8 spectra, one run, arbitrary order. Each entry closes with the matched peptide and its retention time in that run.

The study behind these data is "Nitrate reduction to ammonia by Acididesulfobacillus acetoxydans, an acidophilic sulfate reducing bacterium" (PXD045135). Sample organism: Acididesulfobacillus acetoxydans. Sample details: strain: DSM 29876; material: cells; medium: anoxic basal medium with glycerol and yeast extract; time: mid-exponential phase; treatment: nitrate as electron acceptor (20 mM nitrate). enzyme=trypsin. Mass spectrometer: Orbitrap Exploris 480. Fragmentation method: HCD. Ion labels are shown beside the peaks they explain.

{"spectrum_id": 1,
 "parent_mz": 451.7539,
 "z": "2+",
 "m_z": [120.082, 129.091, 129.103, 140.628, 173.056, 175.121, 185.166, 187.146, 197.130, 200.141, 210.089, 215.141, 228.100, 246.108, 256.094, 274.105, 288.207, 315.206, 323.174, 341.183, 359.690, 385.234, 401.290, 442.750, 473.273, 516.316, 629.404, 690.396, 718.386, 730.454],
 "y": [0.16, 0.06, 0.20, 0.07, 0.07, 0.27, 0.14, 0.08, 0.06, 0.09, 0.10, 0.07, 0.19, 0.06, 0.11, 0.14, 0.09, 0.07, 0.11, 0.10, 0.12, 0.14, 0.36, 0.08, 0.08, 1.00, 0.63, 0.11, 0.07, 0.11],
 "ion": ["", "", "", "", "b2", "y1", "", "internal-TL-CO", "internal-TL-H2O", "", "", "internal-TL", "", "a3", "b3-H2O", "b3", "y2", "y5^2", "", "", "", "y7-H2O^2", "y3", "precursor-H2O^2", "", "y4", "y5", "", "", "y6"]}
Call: DGTLDLLR (99%)
RT (min): 26.2

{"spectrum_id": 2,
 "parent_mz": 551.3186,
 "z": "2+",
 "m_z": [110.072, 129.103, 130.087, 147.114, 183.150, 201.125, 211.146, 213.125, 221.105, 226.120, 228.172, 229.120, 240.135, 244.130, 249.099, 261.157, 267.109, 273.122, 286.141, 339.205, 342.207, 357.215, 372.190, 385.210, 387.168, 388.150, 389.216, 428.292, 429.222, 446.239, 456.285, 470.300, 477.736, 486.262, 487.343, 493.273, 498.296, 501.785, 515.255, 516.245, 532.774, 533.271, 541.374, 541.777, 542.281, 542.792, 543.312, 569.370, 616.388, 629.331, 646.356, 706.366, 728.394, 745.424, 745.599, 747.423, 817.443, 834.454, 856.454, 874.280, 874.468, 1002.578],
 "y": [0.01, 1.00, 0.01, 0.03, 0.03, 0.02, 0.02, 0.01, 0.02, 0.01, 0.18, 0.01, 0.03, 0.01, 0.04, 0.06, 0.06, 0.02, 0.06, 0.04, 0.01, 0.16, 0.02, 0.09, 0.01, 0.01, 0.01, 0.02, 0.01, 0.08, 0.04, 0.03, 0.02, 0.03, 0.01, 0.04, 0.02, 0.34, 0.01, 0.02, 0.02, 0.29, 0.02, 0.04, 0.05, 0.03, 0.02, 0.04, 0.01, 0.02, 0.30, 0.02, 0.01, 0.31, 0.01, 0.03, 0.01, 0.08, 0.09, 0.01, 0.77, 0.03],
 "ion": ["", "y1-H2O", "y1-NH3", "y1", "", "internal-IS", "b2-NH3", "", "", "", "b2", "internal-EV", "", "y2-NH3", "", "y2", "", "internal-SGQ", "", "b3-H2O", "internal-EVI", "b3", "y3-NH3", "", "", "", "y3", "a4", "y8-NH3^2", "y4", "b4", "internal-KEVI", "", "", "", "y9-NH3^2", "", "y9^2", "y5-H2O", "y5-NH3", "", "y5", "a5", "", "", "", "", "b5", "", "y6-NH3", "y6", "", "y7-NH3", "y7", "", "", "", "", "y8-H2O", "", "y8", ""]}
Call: VKEVISGQNK (99%)
RT (min): 5.5

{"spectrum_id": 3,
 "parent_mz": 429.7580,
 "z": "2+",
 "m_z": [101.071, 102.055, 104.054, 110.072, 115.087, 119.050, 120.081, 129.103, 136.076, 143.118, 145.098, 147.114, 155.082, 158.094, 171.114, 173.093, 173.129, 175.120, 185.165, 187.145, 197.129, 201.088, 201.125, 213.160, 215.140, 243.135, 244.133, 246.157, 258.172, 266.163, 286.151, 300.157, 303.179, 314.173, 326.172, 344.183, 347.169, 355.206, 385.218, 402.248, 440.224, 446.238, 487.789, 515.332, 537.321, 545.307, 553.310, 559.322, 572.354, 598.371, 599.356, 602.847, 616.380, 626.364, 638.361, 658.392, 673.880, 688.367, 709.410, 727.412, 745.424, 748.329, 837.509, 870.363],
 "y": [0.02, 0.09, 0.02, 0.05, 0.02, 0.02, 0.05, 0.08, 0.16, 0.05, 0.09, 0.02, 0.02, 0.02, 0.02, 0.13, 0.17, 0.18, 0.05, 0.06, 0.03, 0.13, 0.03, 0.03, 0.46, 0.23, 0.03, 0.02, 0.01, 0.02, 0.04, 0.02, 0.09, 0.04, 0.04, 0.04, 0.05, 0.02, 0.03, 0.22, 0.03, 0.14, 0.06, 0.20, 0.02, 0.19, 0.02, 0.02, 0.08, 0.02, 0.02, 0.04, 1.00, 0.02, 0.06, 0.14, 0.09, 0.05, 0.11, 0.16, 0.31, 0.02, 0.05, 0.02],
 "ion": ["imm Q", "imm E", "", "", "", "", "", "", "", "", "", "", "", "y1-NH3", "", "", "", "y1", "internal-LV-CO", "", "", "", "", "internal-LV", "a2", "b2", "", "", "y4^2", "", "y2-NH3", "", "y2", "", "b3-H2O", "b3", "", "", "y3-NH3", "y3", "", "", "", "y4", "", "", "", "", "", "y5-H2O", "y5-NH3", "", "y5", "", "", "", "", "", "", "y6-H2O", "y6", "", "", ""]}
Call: LETLVQR (99%)
RT (min): 12.3

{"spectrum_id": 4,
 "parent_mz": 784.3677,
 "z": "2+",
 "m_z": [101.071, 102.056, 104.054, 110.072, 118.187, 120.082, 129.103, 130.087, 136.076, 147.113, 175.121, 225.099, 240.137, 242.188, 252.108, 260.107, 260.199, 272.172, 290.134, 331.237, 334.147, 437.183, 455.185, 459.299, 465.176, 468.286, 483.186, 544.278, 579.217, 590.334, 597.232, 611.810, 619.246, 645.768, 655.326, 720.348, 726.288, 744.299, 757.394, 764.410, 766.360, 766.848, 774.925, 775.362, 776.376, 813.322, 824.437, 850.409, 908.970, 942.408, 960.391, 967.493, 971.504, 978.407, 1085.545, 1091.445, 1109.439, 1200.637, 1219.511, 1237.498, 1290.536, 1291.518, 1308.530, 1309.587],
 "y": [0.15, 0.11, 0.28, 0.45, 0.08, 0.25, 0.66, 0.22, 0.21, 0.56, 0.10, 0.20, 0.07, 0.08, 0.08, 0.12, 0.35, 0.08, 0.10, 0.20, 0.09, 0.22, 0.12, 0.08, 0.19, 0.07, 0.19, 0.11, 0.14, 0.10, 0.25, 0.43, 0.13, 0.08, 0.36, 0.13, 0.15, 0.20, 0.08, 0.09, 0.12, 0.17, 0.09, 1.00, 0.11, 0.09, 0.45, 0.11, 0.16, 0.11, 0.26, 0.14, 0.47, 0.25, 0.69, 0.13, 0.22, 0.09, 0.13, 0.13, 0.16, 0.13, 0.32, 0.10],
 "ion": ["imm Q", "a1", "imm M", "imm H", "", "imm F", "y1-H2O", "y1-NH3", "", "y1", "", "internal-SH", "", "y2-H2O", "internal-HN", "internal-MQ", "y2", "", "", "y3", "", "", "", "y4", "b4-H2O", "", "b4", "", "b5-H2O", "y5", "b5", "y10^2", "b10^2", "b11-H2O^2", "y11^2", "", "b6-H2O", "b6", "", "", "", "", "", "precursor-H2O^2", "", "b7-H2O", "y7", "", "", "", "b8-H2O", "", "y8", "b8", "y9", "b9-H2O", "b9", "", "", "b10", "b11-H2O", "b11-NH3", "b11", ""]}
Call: EESHNFSFMQAIK (99%)
RT (min): 26.2

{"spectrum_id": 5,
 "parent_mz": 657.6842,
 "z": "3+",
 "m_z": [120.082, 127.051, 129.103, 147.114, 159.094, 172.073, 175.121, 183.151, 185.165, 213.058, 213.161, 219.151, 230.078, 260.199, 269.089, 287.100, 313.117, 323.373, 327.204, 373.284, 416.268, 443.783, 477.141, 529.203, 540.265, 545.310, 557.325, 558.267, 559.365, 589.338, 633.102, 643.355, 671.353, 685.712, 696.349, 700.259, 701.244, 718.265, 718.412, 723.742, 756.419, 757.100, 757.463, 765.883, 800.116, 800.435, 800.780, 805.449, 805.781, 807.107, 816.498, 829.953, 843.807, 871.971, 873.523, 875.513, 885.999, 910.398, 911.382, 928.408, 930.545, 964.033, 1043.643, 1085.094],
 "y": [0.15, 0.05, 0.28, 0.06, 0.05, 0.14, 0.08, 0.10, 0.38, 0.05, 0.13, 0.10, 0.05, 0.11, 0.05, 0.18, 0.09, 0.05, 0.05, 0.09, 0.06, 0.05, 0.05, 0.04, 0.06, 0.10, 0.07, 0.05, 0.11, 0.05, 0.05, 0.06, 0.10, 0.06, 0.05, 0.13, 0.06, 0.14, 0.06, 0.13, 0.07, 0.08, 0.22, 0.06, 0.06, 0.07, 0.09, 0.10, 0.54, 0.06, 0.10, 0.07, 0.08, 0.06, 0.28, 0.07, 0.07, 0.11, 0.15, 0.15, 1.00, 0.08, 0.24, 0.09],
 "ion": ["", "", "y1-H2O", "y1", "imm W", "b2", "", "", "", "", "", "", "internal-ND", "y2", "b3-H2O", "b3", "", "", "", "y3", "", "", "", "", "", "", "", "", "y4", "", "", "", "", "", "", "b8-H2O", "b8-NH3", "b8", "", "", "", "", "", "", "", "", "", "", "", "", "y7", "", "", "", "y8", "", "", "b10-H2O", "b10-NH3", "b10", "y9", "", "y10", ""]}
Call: GNDATDSGPIIGGGSLWILK (99%)
RT (min): 39.6

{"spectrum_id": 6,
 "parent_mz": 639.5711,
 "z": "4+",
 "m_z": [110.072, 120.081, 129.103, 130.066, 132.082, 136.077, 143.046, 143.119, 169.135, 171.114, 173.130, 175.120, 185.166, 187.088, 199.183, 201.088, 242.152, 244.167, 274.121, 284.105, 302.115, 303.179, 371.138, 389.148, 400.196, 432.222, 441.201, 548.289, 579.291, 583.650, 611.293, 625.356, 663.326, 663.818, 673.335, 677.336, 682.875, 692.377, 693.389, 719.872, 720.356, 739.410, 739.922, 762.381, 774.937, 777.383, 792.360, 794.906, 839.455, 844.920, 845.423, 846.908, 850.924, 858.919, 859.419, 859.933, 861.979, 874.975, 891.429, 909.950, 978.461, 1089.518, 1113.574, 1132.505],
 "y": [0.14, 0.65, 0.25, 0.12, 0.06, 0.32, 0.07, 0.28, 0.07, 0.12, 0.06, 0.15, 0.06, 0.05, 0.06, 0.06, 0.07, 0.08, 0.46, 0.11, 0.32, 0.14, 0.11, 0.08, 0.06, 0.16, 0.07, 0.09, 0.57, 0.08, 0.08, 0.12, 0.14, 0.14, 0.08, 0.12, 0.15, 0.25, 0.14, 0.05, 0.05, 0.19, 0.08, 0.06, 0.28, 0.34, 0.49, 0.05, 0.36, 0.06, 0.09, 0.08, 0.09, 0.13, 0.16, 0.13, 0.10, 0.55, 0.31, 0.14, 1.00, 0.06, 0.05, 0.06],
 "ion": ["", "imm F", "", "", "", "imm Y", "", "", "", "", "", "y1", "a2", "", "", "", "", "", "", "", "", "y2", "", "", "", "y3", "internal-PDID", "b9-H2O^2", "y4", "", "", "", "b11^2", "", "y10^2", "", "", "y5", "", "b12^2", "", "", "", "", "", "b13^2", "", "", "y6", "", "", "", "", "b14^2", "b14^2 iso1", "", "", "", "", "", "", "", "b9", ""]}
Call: LVREDKEENPDIDYFLFEQR (99%)
Probably mixed in: DWSVDEELMR, 2+, precursor 640.29. Ions: b2 302.12, b3 389.15, y5 677.34, y6 792.36, y7 891.43, y8 978.46
RT (min): 30.5

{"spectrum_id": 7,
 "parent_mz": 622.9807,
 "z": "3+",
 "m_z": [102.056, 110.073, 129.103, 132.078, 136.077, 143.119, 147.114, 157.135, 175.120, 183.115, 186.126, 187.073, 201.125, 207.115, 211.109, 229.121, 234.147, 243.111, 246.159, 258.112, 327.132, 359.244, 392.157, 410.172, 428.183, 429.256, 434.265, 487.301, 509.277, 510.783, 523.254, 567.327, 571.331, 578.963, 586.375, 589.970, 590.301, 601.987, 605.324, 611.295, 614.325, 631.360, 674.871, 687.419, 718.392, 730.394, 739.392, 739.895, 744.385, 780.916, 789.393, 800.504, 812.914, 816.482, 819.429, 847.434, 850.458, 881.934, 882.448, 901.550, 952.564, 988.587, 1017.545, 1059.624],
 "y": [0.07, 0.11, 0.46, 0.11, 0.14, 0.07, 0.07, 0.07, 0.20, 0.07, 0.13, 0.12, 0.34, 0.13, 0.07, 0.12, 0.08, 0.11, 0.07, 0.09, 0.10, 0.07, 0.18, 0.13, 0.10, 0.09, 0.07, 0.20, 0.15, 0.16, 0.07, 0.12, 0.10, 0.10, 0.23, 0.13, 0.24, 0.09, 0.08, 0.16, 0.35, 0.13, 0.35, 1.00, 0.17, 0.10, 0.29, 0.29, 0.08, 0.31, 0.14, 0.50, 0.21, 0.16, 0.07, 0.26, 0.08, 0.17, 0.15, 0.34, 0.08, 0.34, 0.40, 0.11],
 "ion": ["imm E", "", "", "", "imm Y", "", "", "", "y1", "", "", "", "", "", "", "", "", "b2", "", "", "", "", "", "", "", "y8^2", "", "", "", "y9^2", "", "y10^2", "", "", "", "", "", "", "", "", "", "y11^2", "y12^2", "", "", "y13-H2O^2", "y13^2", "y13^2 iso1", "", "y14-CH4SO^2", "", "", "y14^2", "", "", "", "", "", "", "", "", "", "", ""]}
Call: NQM(+15.99)ESQLYALDRAGVR (99%)
Probably mixed in: EGASTITVQLAR, 2+, precursor 623.35. Ions: b2 187.07, y2 246.16, b3 258.11, y3 359.24, y4 487.30, y6 687.42, y7 800.50, y8 901.55, y9 988.59, y10 1059.62
RT (min): 20.1

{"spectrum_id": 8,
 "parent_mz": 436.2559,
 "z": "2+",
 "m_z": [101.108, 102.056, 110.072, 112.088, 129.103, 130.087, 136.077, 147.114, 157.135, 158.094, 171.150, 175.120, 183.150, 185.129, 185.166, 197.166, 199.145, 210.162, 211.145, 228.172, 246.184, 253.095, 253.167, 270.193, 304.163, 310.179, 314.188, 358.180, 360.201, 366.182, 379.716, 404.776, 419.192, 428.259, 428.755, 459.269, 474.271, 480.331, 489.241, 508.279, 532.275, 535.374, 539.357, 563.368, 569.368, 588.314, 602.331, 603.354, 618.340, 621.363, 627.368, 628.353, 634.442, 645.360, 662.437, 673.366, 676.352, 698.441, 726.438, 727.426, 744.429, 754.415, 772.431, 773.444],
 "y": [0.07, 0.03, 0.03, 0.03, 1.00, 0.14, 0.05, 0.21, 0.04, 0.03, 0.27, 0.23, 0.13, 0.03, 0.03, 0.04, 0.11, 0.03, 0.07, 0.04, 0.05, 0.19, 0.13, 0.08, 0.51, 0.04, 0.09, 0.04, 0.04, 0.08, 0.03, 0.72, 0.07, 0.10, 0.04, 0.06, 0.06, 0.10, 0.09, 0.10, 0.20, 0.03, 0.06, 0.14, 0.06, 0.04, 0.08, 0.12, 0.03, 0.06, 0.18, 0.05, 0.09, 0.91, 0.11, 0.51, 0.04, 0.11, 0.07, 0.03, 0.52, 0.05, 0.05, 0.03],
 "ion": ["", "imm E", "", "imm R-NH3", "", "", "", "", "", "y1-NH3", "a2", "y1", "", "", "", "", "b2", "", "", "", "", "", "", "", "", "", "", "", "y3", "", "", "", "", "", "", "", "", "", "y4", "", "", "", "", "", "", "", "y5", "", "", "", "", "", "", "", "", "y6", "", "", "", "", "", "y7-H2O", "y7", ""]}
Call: VVAIEQGR (99%)
RT (min): 9.0